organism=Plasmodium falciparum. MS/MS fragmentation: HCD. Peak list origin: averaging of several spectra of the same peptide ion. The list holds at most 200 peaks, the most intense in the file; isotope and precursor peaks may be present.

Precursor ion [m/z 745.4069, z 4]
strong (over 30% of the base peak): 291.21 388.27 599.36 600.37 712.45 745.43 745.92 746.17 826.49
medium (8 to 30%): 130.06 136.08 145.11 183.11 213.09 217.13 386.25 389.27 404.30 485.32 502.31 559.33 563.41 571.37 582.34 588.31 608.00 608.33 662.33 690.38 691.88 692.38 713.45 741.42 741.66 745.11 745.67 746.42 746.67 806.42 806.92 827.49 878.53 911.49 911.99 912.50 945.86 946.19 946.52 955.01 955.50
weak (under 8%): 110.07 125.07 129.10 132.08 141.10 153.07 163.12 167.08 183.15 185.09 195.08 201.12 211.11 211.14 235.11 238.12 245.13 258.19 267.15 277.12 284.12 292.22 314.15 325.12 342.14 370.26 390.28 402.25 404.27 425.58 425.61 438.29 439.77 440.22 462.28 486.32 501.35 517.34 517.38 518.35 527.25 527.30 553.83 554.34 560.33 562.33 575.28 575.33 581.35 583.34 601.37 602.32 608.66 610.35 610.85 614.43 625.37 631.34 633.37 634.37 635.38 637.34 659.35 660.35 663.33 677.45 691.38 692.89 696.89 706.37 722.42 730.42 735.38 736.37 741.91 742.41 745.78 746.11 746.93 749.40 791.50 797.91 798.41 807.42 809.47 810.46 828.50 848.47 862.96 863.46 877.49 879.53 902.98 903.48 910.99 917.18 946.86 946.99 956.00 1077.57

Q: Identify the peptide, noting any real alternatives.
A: (itraq4)-IINNLNPFSPLNDYNNISNNK(itraq4)K(itraq4)
Confidence: confident

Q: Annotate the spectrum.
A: 291.21 y1, 563.41 y2, 677.45 y3, 791.50 y4, 878.53 y5, 439.77 y5^2, 610.35 y8^2, 691.88 y9^2, 749.40 y10^2, 806.42 y11^2, 862.96 y12^2, 911.49 y13^2, 608.00 y13^3, 955.01 y14^2, 258.19 b1, 485.32 b3, 599.36 b4, 712.45 b5, 826.49 b6, 797.91 y11-NH3^2, 581.35 b4-H2O, 582.34 b4-NH3, 809.47 b6-NH3, 571.37 a4, 167.08 internal SP-H2O, 183.11 internal IS-H2O, 183.15 internal PL-CO, 185.09 internal SP, 201.12 internal IS, 211.14 internal PL, 217.13 internal PF-CO, 235.11 internal FS, 245.13 internal PF, 440.22 internal PLND, 136.08 imm Y, 145.11 tag ion, 292.22 y1 isotope, 486.32 b3 isotope, 583.34 b4-NH3 isotope, 600.37 b4 isotope, 601.37 b4 2nd isotope, 608.33 y13^3 isotope, 608.66 y13^3 2nd isotope, 610.85 y8^2 isotope, 692.38 y9^2 isotope, 692.89 y9^2 2nd isotope, 713.45 b5 isotope, 798.41 y11-NH3^2 isotope, 806.92 y11^2 isotope, 807.42 y11^2 2nd isotope, 810.46 b6-NH3 isotope, 827.49 b6 isotope, 828.50 b6 2nd isotope, 863.46 y12^2 isotope, 879.53 y5 isotope, 911.99 y13^2 isotope, 912.50 y13^2 2nd isotope, 955.50 y14^2 isotope, 956.00 y14^2 2nd isotope